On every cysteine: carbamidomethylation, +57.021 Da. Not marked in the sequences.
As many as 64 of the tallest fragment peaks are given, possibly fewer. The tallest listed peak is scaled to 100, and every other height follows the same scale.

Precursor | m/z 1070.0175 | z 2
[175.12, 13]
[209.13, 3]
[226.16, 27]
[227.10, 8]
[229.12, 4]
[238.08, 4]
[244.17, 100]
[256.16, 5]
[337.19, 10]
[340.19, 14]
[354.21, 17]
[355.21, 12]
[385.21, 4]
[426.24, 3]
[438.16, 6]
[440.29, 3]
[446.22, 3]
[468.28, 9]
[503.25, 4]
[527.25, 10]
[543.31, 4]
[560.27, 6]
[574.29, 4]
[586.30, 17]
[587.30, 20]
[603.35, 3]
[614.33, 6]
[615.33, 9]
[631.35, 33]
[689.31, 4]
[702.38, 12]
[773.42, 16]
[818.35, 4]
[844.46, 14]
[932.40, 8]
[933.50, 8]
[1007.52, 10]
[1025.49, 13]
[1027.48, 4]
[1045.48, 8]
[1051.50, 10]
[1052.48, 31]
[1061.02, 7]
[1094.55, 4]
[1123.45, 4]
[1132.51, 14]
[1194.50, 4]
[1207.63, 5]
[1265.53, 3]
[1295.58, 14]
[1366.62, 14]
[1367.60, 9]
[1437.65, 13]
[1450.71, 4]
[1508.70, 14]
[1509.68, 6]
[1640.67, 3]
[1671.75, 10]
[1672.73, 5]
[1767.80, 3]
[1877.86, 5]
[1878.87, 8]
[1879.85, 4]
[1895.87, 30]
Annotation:
244.17	y2 +PK
446.22	y4 +SD
560.27	y5 +N
689.31	y6 +E
818.35	y7 +E
932.40	y8 +N
1045.48	y9 +L
1132.51	y10 +S
1295.58	y11 +Y
1366.62	y12 +A
1437.65	y13 +A
1508.70	y14 +A
1671.75	y15 +Y
226.16	b2 +KP
468.28	b4 +EL
631.35	b5 +Y
702.38	b6 +A
773.42	b7 +A
844.46	b8 +A
1007.52	b9 +Y
1094.55	b10 +S
1207.63	b11 +L
1450.71	b13 +NE
1895.87	b17
1767.80	y16-NH3
209.13	b2-NH3
337.19	b3-H2O
1877.86	b17-H2O
440.29	a4
603.35	a5
1061.02	precursor-H2O++
227.10	int. PE
340.19	int. PEL
503.25	int. PELY
574.29	int. PELYA
1878.87	b17-H2O M+1
Call: KPELYAAAYSLNEENSDPK
Certainty: high, 99%
PTMs: none; Elemental formula: C94H143N23O34; Error: +1.7 ppm; Matched intensity: 65%; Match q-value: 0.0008; Measured neutral mass: 2138.020 Da; Specificity: one end was not made by the enzyme; Order not shown by the fragments: K1-P2, E3-L4, S16-D17, P18-K19

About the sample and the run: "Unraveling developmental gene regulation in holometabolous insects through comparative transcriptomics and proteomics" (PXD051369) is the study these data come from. The sample material stems from Bombyx mori. Cryo-milled whole animals lysed in LDS/DTT, short NuPAGE gel run, in-gel trypsin digestion, C18 StageTips; 50 cm C18 nanoLC, Orbitrap Exploris 480, positive mode, top-20 DDA; MaxQuant LFQ. Experimental condition: material: whole animal; time: egg, freshly laid (white); stage: egg. The protein sample was treated with trypsin for digestion. Instrument = Orbitrap Exploris 480; fragmentation = HCD.